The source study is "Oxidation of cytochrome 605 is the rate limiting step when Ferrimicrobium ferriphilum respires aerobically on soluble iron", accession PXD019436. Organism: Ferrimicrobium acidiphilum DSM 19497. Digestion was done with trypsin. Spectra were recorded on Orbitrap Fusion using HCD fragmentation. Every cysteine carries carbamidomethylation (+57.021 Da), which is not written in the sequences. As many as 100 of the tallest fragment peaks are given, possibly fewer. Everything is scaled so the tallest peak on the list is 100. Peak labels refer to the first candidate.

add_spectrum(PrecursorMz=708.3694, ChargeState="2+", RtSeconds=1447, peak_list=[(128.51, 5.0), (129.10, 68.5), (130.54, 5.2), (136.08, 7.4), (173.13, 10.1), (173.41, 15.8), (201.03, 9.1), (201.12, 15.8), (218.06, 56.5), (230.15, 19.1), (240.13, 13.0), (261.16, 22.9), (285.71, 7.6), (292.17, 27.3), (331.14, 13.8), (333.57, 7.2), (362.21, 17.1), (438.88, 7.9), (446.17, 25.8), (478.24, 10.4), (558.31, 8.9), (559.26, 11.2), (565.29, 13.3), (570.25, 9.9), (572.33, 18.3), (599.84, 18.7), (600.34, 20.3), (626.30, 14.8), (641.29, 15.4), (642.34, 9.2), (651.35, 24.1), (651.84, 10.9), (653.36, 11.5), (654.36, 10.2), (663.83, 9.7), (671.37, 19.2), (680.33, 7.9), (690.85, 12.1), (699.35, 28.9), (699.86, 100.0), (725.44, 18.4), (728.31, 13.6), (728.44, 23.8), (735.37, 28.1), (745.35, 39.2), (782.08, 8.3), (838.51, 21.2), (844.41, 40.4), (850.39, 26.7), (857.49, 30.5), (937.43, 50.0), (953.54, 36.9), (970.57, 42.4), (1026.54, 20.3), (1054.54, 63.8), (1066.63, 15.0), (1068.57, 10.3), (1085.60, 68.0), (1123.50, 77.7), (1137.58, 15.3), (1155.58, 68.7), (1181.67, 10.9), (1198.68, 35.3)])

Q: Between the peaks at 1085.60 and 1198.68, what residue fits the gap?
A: gap=113.08; residue=leucine or isoleucine (L/I); residue mass=113.08

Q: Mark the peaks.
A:
699.86	precursor-NH3++
1155.58	b10+
1085.60	y9+
1054.54	b9+
218.06	b2+
970.57	y8+
844.41	b7+
953.54	y8-NH3+
1198.68	y10+
857.49	y7+
699.35	precursor-H2O++
446.17	b4+
728.44	y6+
261.16	y2+
600.34	y10++ isotope
1026.54	a9+
230.15	int TK
599.84	y10++
572.33	y5+
362.21	y3+
1137.58	b10-H2O+
331.14	b3+
559.26	b5+
1181.67	y10-NH3+
1068.57	y9-NH3+
642.34	b11++

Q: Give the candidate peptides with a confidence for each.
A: GCLDIERPITKN
Chance of being right: 99%
Competing matches: none found

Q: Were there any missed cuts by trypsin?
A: Missed cleavages: 1; C-terminal to K11.

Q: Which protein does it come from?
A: Phage tail sheath protein (FEAC_28460, A0A0D8FR14), residues 367 to 378.

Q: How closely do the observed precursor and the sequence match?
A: With a calculated m/z of 708.3692, the error comes to +0.3 ppm.

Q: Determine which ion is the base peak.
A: Peak m/z 699.86 -> precursor-NH3++: the whole peptide after loss of ammonia.